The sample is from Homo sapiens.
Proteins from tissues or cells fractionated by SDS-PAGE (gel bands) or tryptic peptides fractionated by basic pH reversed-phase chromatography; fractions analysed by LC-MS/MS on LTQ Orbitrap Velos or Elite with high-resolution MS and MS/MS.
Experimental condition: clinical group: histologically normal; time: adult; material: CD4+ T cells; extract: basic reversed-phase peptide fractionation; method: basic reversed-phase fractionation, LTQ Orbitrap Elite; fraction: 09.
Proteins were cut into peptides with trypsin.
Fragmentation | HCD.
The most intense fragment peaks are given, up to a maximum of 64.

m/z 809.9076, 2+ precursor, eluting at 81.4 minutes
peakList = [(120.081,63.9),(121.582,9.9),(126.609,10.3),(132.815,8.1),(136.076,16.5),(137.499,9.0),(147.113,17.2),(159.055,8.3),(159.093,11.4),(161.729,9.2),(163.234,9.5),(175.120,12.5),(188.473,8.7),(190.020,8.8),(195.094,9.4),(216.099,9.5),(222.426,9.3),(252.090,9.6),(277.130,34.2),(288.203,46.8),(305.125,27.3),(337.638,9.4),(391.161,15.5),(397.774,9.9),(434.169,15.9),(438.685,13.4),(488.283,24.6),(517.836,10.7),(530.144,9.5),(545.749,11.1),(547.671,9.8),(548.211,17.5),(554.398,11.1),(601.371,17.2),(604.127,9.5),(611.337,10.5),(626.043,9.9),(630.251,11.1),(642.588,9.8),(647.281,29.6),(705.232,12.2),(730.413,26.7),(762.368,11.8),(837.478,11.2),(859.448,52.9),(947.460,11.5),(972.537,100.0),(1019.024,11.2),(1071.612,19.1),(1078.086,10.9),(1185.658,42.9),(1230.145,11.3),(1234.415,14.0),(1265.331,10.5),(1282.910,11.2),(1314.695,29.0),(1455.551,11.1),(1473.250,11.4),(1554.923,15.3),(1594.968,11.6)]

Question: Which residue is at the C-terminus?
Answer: It is arginine (R).

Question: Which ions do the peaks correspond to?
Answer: y8 972.537 | immonium F 120.081 | y7 859.448 | y2 288.203 | y10 1185.658 | a3 277.130 | b6 647.281 | y11 1314.695 | b3 305.125 | y6 730.413 | y4 488.283 | y9 1071.612 | b5 548.211 | y5 601.371 | b4 434.169 | FEN internal 391.161 | y1 175.120 | b6-NH3 630.251

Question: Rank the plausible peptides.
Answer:
  (carb)-GGFENVLEEIAELR (prob. 99%)

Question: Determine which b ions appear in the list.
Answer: b3, b4, b5 and b6.

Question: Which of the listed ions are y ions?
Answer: y1, y2, y4, y5, y6, y7, y8, y9, y10 and y11.